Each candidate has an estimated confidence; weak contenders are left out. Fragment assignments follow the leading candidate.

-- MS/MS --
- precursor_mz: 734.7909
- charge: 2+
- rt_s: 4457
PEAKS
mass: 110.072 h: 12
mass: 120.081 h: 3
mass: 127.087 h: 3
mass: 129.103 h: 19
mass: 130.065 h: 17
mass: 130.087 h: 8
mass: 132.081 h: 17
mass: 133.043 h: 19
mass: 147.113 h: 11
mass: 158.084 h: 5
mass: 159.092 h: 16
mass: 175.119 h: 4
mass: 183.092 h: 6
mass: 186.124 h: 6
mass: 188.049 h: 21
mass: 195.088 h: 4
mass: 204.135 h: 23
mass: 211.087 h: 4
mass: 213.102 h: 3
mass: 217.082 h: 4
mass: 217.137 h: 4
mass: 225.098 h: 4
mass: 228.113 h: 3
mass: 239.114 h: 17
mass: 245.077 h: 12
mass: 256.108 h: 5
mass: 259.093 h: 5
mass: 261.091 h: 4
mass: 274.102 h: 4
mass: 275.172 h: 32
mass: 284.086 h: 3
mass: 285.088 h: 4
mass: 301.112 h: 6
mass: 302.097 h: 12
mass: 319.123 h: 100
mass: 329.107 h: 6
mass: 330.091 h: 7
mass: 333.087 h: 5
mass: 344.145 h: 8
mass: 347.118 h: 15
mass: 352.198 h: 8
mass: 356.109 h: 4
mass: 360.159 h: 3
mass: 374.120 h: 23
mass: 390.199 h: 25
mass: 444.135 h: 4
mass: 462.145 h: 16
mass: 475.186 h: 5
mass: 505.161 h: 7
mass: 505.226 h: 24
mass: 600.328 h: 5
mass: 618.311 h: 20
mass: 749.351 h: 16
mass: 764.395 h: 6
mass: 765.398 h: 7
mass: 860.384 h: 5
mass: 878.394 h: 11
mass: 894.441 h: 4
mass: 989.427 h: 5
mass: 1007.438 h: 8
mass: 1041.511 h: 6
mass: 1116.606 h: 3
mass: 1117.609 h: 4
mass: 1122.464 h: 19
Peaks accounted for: 147.113 y1 +K, 204.135 y2 +G, 275.172 y3 +A, 390.199 y4 +D, 505.226 y5 +D, 618.311 y6 +L, 749.351 y7 +M, 878.394 y8 +E, 1007.438 y9 +E, 1122.464 y10 +D, 347.118 b2 +C(+57.02)W, 462.145 b3 +D, 129.103 y1-H2O, 130.087 y1-NH3, 186.124 y2-H2O, 860.384 y8-H2O, 989.427 y9-H2O, 329.107 b2-H2O, 444.135 b3-H2O, 133.043 a1, 319.123 a2, 217.082 internal-DE-CO, 245.077 internal-DE, 259.093 internal-EE, 261.091 internal-EM, 302.097 internal-DDA, 344.145 internal-LDD, 356.109 internal-DEE-H2O, 360.159 internal-MLD, 374.120 internal-DEE, 475.186 internal-MLDD, 505.161 internal-DEEM, 159.092 imm W
Peptide: C(+57.02)WDEEMLDDAGK
Probability: 99%
Modifications: carbamidomethylation on C1; Formula: C60H89N15O24S2; Precursor error: +1.8 ppm; Intensity explained: 70%; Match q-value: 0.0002; Species: Mus musculus; Measured neutral mass: 1467.567 Da; Order not fixed by the main ion series: C1-W2

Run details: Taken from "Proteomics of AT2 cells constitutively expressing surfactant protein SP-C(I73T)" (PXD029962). Source organism: Mus musculus. Recorded for this sample: strain: C57BL/6J; material: isolated lung alveolar type 2 cells; genotype: Sftpc I73T knock-in with Emc3 deletion in AT2 cells (I73T/CreERT;Emc3 flox/flox). The enzyme used for digestion was trypsin. MS/MS on Q Exactive HF, fragmentation by HCD.